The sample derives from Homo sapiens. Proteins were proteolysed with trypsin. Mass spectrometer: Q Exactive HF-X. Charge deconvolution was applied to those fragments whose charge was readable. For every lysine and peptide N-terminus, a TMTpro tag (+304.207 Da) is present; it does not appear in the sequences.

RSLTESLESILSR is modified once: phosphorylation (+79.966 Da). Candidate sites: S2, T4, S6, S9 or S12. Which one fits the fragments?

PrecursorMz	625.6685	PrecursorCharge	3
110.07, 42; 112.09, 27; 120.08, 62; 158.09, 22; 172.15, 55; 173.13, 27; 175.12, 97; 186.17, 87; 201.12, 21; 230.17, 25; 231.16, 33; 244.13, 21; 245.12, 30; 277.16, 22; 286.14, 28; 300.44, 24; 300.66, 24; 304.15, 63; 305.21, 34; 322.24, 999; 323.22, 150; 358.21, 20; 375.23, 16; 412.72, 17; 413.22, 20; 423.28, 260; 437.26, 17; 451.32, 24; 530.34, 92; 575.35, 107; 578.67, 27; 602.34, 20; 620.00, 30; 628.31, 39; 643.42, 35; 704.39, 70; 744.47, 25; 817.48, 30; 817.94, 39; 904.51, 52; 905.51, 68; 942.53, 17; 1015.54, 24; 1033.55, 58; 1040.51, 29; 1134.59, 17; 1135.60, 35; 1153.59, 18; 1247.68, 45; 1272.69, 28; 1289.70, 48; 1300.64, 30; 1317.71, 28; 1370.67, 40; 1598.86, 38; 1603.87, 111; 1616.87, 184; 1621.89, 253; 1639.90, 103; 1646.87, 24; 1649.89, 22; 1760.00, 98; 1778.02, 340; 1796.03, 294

S2 carries the modification: RS(+79.97)LTESLESILSR. The modification must be on S2, not on T4, to fit b2 at 628.31, y10 at 1134.59 and y11 at 1247.68. S2 fits y8 at 904.51, y9 at 1033.55 and y11 at 1247.68; the alternative, S6, fails to. y5 at 575.35, y6 at 704.39 and y9 at 1033.55 can be explained by S2 but not by S9.

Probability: 99%
Annotation: 112.09 [R-NH3 immonium]; 158.09 [y1-NH3]; 175.12 [y1]; 231.16 [b1++]; 245.12 [y2-NH3]; 305.21 [cleaved tag]; 358.21 [y3-NH3]; 375.23 [y3]; 412.72 [b4-H2O++]; 437.26 [b5-H3PO4++]; 530.34 [b2-H3PO4]; 575.35 [y5]; 620.00 [prec-NH3+++]; 628.31 [b2]; 643.42 [b3-H3PO4]; 704.39 [y6]; 744.47 [b4-H3PO4]; 817.48 [y7]; 904.51 [y8]; 1015.54 [y9-H2O]; 1033.55 [y9]; 1040.51 [b6-H2O]; 1134.59 [y10]; 1153.59 [b7-H2O]; 1247.68 [y11]; 1289.70 [b9-H3PO4]; 1300.64 [b8]; 1370.67 [b9-NH3]